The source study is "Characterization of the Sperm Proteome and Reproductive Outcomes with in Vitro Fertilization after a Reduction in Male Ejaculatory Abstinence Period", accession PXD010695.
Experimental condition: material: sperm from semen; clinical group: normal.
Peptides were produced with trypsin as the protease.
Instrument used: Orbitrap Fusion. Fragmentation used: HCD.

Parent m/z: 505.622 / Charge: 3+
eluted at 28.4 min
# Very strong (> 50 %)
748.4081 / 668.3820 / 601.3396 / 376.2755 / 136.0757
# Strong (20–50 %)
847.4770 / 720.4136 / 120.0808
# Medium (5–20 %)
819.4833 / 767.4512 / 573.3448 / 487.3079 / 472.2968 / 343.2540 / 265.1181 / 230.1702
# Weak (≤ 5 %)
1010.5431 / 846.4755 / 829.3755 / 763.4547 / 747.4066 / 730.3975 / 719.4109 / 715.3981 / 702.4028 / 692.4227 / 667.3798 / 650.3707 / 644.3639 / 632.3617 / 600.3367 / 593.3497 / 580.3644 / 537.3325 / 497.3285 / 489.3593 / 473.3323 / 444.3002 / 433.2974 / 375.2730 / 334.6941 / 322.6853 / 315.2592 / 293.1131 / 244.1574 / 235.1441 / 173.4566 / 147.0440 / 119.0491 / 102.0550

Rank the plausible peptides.
1) [TMT6plex]-IEEFVYEK[TMT6plex] [firm, 99%]

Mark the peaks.
y1 at 376.2755 | y3 at 668.3820 | y3(2+) at 334.6941 | y4 at 767.4512 | b1 at 343.2540 | b2 at 472.2968 | b3 at 601.3396 | b4 at 748.4081 | b5 at 847.4770 | b6 at 1010.5431 | y2-H2O at 487.3079 | y2-H2O(2+) at 244.1574 | y3-H2O at 650.3707 | b4-H2O at 730.3975 | a1 at 315.2592 | a2 at 444.3002 | a3 at 573.3448 | a4 at 720.4136 | a5 at 819.4833 | internal YE-CO at 265.1181 | internal YE at 293.1131 | immonium E at 102.0550 | immonium F at 120.0808 | immonium Y at 136.0757 | whole tag at 230.1702

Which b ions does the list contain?
b1, b2, b3, b4, b5 and b6.

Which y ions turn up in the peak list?
y1, y3 and y4.

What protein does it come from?
Endophilin-B1 (SH3GLB1, Q9Y371), residues 75 to 82.